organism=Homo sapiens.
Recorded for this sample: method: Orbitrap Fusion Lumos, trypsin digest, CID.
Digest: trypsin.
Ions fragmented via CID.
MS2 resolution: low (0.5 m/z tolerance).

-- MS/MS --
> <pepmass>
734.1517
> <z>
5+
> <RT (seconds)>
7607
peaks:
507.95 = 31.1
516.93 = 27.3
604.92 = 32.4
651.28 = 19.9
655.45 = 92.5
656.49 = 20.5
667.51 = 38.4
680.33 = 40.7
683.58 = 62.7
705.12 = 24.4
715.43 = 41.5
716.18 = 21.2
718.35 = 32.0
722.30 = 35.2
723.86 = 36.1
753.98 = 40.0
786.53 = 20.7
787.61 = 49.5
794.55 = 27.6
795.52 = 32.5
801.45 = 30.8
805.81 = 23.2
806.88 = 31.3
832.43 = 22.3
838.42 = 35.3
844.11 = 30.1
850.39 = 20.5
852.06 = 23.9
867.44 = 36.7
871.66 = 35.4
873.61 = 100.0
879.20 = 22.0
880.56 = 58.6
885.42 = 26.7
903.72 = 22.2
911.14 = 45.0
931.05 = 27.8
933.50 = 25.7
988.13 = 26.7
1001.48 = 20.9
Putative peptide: YFAHSILTVSEEEWNTGETYTCVVAHEALPNR, fairly high, 90%
Mods: none | Theoretical neutral mass: 3665.7097 Da | Error: +3.4 ppm | Share of listed intensity explained: 21% | From protein: Immunoglobulin heavy constant mu (IGHM, P01871) | Protein positions: 392-423 | Measured neutral mass: 3665.722 Da | Order taken from the database: Y1-L7, E18-R32
Explained peaks: 516.93 b9++; 753.98 b13++; 832.43 b7; 850.39 y22+++; 852.06 y15++; 879.20 y23+++; 880.56 y16++; 931.05 y17++; 933.50 b8; 988.13 y18++